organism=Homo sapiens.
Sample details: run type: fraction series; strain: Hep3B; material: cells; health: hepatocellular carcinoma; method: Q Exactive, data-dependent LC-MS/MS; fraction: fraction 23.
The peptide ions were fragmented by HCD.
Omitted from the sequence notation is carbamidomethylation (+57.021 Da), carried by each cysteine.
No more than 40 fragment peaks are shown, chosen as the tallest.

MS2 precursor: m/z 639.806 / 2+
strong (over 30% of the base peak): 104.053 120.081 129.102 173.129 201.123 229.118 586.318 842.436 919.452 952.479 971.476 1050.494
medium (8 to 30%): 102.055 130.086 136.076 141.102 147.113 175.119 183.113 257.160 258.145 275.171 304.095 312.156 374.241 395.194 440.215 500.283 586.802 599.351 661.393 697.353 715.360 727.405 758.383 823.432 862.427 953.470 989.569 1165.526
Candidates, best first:
- IDMGFEPDVQK, probability 0.99
PTMs: none
Monoisotopic mass: 1277.5962 Da
Bonds covered: 9 of 10
Precursor neutral mass: 1277.597 Da
Annotated peaks: imm E 102.055, imm M 104.053, imm F 120.081, y1-H2O 129.102, y1-NH3 130.086, y1 147.113, a2 201.123, b2 229.118, y2-H2O 257.160, y2-NH3 258.145, y2 275.171, int DMG 304.095, int PDV 312.156, y3 374.241, int PDVQ 440.215, y5 586.318, y6-H2O 697.353, y6 715.360, y7 862.427, y8 919.452, y9 1050.494, y10 1165.526